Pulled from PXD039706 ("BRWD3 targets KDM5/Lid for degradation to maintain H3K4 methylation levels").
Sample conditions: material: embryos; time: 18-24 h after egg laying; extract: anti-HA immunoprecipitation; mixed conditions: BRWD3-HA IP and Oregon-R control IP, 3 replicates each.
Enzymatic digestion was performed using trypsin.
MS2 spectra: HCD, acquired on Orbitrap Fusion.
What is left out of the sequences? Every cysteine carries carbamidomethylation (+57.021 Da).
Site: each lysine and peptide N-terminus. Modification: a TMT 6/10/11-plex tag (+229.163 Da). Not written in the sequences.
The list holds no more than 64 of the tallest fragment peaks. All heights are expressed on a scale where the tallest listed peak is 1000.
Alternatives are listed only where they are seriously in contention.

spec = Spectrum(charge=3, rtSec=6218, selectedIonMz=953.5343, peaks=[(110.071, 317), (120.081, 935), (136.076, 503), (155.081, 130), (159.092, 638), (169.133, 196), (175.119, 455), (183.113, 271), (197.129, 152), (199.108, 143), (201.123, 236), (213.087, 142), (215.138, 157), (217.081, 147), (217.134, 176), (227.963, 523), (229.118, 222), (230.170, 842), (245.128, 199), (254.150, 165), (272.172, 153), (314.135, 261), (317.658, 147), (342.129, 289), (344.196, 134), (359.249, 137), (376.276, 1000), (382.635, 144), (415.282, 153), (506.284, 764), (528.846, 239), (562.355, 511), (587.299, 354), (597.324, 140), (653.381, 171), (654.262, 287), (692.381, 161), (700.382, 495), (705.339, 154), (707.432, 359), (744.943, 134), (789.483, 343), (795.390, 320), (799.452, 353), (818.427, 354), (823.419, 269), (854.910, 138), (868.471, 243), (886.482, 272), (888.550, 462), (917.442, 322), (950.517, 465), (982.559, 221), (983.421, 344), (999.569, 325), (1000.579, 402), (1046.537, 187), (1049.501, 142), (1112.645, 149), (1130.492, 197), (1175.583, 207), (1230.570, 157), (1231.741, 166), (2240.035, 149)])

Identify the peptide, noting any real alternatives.
NENIVSLLQGSQDPFVVNIWK
Est. probability: 99%
Other possibilities: none in contention

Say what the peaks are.
immonium F at 120.08, immonium W at 159.09, cleaved tag at 230.17, int(PFV) at 344.20, y1-NH3 at 359.25, y1 at 376.28, y2 at 562.36, b3 at 587.30, b4 at 700.38, y4 at 789.48, b5 at 799.45, b6-H2O at 868.47, b6 at 886.48, y5 at 888.55, b7 at 999.57, b7 M+1 at 1000.58, b8 at 1112.65, y8 at 1231.74